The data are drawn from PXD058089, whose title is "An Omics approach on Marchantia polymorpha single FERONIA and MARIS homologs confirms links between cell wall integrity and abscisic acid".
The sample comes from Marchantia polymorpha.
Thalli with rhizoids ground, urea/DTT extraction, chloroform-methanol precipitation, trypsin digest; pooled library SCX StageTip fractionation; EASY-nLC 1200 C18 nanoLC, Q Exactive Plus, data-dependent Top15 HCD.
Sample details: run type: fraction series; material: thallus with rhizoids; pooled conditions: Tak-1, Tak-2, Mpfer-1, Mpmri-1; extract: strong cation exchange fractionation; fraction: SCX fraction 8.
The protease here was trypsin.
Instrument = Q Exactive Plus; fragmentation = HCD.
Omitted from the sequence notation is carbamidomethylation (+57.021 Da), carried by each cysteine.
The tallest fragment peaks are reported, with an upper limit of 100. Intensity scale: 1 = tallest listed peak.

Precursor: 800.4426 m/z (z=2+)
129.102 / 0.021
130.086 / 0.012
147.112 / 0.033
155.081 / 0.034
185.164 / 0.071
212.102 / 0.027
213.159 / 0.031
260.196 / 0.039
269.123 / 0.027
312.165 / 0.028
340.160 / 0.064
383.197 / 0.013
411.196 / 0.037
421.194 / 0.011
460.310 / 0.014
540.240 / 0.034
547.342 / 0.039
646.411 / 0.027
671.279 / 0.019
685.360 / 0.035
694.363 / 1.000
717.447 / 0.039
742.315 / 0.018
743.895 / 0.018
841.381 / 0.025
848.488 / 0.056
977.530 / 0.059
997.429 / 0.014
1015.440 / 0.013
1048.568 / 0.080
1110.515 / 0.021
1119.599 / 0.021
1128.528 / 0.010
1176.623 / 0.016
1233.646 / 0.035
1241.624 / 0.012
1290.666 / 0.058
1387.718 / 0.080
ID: LVPGGGAAEMAVSSILK
Est. probability: 0.99
Mods: none
Calculated monoisotopic mass: 1598.8702 Da
Matched intensity: 90%
Cleavages seen: 15 of 16
Observed mass: 1598.871 Da
Order not fixed by the main ion series: S14-I15
What each peak is: {"694.363": "y15^2", "1048.568": "y10", "1387.718": "y15", "185.164": "a2", "340.160": "internal PGGGA", "977.530": "y9", "1290.666": "y14", "848.488": "y8", "260.196": "y2", "717.447": "y7", "547.342": "y5", "411.196": "internal PGGGAA", "685.360": "y15-18^2", "1233.646": "y13", "155.081": "internal PG", "147.112": "y1", "213.159": "b2", "646.411": "y6", "212.102": "internal PGG", "269.123": "internal PGGG", "1119.599": "y11", "129.102": "y1-18", "743.895": "y16^2", "1176.623": "y12", "460.310": "y4", "130.086": "y1-17"}